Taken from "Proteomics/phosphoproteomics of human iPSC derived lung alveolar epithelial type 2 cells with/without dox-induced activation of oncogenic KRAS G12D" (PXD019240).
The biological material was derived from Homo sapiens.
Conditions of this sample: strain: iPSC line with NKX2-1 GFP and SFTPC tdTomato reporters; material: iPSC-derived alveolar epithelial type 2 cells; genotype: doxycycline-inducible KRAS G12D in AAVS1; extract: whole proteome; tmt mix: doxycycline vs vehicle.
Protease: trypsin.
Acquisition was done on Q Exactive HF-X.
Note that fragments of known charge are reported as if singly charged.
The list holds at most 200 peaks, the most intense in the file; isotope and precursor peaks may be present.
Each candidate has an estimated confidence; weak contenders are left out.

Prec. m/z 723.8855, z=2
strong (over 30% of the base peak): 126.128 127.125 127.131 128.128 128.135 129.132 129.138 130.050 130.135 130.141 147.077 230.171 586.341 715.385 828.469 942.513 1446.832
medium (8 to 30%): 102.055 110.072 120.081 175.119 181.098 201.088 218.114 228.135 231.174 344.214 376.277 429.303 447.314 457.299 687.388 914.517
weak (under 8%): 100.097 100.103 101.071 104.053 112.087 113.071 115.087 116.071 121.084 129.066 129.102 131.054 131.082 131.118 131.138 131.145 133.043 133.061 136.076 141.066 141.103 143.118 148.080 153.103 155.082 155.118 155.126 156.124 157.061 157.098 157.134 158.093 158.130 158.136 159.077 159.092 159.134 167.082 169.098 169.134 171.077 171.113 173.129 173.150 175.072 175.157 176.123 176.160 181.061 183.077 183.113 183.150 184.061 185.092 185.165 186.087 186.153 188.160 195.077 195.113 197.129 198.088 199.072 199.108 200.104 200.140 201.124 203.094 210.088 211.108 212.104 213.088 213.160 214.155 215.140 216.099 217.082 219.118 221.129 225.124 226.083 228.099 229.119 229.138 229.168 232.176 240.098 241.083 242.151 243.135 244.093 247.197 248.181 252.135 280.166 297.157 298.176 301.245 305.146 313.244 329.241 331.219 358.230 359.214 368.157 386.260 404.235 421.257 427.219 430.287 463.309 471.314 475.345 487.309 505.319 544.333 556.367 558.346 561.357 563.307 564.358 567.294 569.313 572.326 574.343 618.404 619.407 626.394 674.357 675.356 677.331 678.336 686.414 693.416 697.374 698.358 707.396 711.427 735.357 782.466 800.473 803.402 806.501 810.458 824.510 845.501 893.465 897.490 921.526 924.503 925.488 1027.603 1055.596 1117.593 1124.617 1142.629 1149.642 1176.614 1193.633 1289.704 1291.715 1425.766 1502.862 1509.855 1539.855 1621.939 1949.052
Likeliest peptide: (tmt)-NLEELNISSAQ
Estimated probability: 0.99
Mods: a TMT 6/10/11-plex tag on the N-terminus
Mass error: -0.0 ppm
Source protein: Small ribosomal subunit protein uS17m (MRPS17, Q9Y2R5)
Location: 120-130
Precursor neutral mass: 1445.756 Da
Order not shown by the fragments: none
Annotation: y1 +Q 147.077 | y2 +A 218.114 | y3 +S 305.146 | b1 +(tmt)-N 344.214 | b2 +L 457.299 | b3 +E 586.341 | b4 +E 715.385 | b5 +L 828.469 | b6 +N 942.513 | b7 +I 1055.596 | b8 +S 1142.629 | y1-H2O 129.066 | y2-H2O 200.104 | y2-NH3 201.088 | b3-NH3 569.313 | b4-H2O 697.374 | b4-NH3 698.358 | b5-H2O 810.458 | b6-H2O 924.503 | b6-NH3 925.488 | b8-H2O 1124.617 | a2 429.303 | a3 558.346 | a4 687.388 | a5 800.473 | a6 914.517 | a7 1027.603 | int(SA-CO) 131.082 | int(SA-H2O) 141.066 | int(SS-H2O) 157.061 | int(SA) 159.077 | int(IS-CO) 173.129 | int(SS) 175.072 | int(IS-H2O) 183.113 | int(LN-CO) 200.140 | int(IS) 201.124 | int(LE-CO) 215.140 | int(LE-H2O) 225.124 | int(LN) 228.135 | int(LE) 243.135 | Imm-Q 101.071 | Imm-E 102.055 | tag ion 230.171 | tag reporter 126.128 | tag reporter 127.125 | tag reporter 127.131 | tag reporter 128.128 | tag reporter 128.135 | tag reporter 129.132 | tag reporter 129.138 | tag reporter 130.135 | tag reporter 130.141 | tag reporter 131.138 | tag reporter 131.145 | y1 iso1 148.080 | y2 iso1 219.118 | int(LN) iso1 229.138 | tag ion iso1 231.174 | tag ion iso2 232.176